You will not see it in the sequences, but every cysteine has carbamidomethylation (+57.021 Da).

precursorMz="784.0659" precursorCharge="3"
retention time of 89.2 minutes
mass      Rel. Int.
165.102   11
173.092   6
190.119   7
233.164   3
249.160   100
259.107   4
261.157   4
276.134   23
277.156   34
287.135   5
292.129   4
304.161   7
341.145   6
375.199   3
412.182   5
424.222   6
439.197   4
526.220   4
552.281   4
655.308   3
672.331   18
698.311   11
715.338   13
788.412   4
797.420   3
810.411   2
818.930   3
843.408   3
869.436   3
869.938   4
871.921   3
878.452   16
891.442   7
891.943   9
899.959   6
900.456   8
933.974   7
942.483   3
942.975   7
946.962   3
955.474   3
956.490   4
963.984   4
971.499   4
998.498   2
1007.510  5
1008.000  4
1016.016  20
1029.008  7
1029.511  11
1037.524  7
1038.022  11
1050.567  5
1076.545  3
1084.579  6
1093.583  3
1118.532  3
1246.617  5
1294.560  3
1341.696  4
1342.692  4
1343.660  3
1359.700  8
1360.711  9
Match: YIFQYQSDVIHKIPNEANK[Carbamyl]
Probability: 0.35
Neutral mass: 2349.176 Da
Assignments: 173.092 = y1-NH3; 190.119 = y1; 249.160 = a2; 276.134 = int FQ; 277.156 = b2; 287.135 = y2-NH3; 292.129 = int QY; 304.161 = y2; 341.145 = int PNE; 375.199 = y3; 412.182 = int PNEA; 424.222 = b3; 439.197 = int FQY; 552.281 = b4; 698.311 = b5-NH3; 715.338 = b5; 810.411 = y7-H2O; 843.408 = b6; 891.442 = y15-NH3++; 891.943 = y15-NH3++ isotope; 899.959 = y15++; 900.456 = y15++ isotope; 955.474 = y16-NH3++; 963.984 = y16++; 1029.008 = y17-NH3++; 1029.511 = y17-NH3++ isotope; 1037.524 = y17++; 1038.022 = y17++ isotope; 1076.545 = y9-NH3; 1093.583 = y9

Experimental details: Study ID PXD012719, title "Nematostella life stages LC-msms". Source organism: Nematostella vectensis. Eggs dejellied with cysteine; lysis in 8 M urea/ammonium bicarbonate, DTT/iodoacetamide, trypsin digestion, C18 StageTip desalting; nanoUHPLC 180-min gradient on 50 cm PepMap C18, Q Exactive Plus, data-dependent top-15 HCD. The enzyme used for digestion was trypsin. Fragmentation used: HCD.